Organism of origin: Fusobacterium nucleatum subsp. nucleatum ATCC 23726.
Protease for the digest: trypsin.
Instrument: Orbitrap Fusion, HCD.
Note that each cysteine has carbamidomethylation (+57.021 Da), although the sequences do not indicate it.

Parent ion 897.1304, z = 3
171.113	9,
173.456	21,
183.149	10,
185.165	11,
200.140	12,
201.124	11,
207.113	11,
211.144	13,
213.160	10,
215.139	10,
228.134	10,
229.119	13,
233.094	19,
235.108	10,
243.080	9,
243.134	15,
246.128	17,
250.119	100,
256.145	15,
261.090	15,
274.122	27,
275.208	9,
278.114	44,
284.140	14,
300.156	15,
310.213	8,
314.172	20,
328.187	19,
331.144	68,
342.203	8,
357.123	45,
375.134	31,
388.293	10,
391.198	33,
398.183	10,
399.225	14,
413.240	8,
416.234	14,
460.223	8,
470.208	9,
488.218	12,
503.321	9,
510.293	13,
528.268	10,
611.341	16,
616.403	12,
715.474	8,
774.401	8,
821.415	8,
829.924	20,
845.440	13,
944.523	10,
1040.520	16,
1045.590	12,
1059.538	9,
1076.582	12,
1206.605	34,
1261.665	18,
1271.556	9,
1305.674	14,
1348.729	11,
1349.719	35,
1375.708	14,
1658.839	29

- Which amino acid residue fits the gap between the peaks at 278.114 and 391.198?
  The distance between the peaks is 113.084, which fits the residue mass of leucine or isoleucine (L/I), 113.084.

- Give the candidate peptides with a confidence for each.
  NYIEAVLDLPWNSETNDVLDLKK [confident, 99%]

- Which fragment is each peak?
  275.21 y(2) | 388.29 y(3) | 503.32 y(4) | 616.40 y(5) | 715.47 y(6) | 1045.59 y(9) | 1261.67 y(11) | 1375.71 y(12) | 1658.84 y(14) | 829.92 y(14)++ | 278.11 b(2) | 391.20 b(3) | 821.42 y(14)-NH3++ | 261.09 b(2)-NH3 | 250.12 a(2) | 300.16 int(EAV) | 314.17 int(IEA) | 328.19 int(VLD) | 342.20 int(LDL) | 398.18 int(PWN) | 399.23 int(AVLD) | 413.24 int(IEAV)

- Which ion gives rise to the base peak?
  It is a(2) at m/z 250.119: the first 2 residues (NY), charge 1+, minus CO.

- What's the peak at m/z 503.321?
  The peak at m/z 503.321 comes from y(4), that is, the last 4 residues (DLKK), charge 1+.

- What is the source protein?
  Lon protease (lon, D5RDI5), residues 286 to 308.